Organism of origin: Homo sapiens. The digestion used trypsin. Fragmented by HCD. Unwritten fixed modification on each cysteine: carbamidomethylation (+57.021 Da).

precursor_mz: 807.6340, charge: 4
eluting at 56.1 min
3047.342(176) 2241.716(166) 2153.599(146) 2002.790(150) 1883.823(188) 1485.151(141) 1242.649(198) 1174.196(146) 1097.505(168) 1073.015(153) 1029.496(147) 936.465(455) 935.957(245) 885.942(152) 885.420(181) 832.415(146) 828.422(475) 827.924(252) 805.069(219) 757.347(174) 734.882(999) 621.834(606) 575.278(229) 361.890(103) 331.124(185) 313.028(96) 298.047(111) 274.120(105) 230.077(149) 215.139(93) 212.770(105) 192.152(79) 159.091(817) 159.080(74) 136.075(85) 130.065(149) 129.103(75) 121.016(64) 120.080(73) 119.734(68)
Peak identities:
mz,ion
575.278,y5
832.415,y7
1242.649,y11
621.834,y11^2
734.882,y13^2
827.924,y14^2
935.957,y16^2
885.420,y23^3
230.077,b2
331.124,b3
215.139,internal TL
159.091,immonium W
828.422,y14^2 iso1
936.465,y16^2 iso1
Candidate: DNTLEENPGLSWTDWPEPSLLEKPESSR as its M+1 isotope
Probability correct: 80%
Alternatives: DNTLEEN[Deamidated]PGLSWTDWPEPSLLEKPESSR 10%
Source protein: E3 ubiquitin-protein ligase PHF7 (PHF7, Q9BWX1)
Residues: 332-359
Taxon: Homo sapiens